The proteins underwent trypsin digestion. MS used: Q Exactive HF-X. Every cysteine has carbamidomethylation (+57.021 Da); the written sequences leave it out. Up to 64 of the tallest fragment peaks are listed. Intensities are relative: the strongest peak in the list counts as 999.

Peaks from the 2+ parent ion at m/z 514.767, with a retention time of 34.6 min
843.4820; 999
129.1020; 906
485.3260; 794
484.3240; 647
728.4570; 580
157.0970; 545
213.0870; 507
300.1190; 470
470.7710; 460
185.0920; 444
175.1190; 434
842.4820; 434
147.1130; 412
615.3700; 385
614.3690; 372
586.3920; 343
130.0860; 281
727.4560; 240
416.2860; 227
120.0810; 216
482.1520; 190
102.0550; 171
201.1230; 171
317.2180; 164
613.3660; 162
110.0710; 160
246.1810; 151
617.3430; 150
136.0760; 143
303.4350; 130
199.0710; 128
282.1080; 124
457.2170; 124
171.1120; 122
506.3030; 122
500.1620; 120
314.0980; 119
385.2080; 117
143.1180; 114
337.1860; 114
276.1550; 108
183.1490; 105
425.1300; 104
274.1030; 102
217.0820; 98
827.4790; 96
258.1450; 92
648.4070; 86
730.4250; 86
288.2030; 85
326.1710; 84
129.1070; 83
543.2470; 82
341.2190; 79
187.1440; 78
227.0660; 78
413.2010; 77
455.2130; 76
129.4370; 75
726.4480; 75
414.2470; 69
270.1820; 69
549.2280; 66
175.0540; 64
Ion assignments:
102.0550	imm(E)
129.1020	y1-H2O
130.0860	y1-NH3
147.1130	y1
199.0710	a2
227.0660	b2
246.1810	y2
314.0980	b3
317.2180	y3
416.2860	y4
425.1300	b4-H2O
482.1520	b5-H2O
500.1620	b5
586.3920	y6
Best match: [Gln->pyro-Glu]-QDSEGIVAVK
How sure: 0.99
Mods: cyclisation to pyroglutamate on the N-terminus | Formula: C44H73N11O17 | Calculated mass: 1027.5186 Da | Explained intensity: 23% | Bonds covered: 8 of 9 | Observed mass: 1027.519 Da | Order taken from the database: Q1-D2
Probable co-eluting peptide: SPDLEPVLR, 2+, precursor 513.28. Ions: y1 175.1190, b2 185.0920, y2 288.2030, b3 300.1190, b4 413.2010, y4 484.3240, y5 613.3660, y6 726.4480